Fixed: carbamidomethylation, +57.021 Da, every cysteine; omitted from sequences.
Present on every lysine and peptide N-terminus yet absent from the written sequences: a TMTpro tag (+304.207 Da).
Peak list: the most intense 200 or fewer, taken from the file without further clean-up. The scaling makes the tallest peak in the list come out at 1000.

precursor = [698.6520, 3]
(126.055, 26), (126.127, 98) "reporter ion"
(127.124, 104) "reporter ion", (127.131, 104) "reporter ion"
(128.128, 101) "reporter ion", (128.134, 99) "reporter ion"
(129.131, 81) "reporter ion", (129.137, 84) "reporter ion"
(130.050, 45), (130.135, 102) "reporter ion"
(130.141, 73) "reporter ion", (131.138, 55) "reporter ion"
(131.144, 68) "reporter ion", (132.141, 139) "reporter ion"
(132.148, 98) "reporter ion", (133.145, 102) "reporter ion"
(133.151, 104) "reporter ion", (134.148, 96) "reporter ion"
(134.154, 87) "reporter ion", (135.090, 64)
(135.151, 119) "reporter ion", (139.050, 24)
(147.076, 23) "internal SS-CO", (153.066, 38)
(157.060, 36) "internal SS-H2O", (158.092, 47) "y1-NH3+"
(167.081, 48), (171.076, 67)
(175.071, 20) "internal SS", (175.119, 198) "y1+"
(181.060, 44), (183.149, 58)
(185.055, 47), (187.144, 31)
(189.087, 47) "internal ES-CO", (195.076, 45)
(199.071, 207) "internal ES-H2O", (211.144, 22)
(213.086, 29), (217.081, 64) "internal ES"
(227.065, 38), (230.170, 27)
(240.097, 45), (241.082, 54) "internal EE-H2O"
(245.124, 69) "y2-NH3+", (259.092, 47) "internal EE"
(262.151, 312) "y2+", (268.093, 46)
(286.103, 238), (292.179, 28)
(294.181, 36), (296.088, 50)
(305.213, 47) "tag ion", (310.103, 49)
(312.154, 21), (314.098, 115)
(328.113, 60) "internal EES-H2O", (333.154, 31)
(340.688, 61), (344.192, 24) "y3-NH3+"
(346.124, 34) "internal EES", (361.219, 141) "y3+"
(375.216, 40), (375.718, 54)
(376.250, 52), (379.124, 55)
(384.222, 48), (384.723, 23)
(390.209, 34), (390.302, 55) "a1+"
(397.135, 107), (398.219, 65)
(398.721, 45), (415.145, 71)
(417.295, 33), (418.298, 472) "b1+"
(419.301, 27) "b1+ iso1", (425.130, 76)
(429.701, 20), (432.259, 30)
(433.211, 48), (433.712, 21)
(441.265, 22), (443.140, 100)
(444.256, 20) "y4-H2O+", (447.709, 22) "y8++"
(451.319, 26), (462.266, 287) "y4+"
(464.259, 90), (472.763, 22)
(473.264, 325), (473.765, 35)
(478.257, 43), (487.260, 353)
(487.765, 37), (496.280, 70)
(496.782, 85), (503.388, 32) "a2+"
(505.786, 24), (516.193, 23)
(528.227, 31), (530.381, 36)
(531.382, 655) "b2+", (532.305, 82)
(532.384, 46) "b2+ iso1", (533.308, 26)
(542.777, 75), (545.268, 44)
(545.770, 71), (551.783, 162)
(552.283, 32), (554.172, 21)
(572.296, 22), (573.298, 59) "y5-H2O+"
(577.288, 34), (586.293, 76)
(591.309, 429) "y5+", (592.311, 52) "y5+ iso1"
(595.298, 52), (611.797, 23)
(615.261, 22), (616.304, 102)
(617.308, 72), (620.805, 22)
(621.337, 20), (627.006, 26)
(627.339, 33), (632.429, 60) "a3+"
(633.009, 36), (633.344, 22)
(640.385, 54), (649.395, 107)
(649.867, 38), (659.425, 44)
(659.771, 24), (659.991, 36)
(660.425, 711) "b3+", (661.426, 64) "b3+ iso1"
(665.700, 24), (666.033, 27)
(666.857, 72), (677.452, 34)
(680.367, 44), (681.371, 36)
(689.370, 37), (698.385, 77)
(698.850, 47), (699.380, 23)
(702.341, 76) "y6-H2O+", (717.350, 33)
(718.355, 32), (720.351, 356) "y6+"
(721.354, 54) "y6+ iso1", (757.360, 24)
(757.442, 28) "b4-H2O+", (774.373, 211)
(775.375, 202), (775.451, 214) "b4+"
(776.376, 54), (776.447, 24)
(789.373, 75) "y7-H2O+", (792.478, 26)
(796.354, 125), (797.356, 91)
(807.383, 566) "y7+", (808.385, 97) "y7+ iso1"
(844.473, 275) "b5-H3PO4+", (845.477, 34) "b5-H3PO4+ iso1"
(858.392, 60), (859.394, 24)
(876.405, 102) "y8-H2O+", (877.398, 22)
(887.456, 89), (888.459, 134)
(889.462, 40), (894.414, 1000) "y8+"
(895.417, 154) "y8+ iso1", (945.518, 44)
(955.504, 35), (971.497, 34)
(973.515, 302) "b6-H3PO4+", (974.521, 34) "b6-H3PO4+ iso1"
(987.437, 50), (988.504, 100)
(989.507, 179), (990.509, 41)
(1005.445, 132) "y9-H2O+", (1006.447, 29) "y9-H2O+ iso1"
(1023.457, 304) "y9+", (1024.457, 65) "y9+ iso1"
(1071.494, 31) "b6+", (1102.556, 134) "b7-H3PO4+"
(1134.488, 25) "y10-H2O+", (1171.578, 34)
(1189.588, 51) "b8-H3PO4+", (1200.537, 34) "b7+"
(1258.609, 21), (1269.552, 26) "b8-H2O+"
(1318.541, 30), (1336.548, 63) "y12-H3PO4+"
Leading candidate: LLEDS(ph)EESSEETVSR
P(correct): 0.99
Modifications: phosphorylation on S5
Chemical formula: C76[13C]7H138N19[15N]2O39P
Theoretical neutral mass: 2092.9374 Da
Precursor mass error: -1.5 ppm
Explained intensity: 60%
Species: Homo sapiens
Order not shown by the fragments: S5-E6

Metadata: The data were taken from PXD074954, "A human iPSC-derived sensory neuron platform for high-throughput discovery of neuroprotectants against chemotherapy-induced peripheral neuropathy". This sample is of Homo sapiens origin. The study builds a human iPSC-derived sensory neuron model of paclitaxel-induced axon degeneration and screens kinase inhibitors for neuroprotection, identifying STE20 kinases (MAP4K4, MINK1, TNIK) as targets. This dataset holds the 24 high-pH reversed-phase fractions of one TMTpro 18plex phosphoproteome multiplex, in which the compared conditions are mixed within each run. Recorded for this sample: run type: fraction series; extract: Fe-NTA phosphopeptide enrichment; fraction: 7. Protease used: trypsin. Acquired on Orbitrap Ascend with HCD.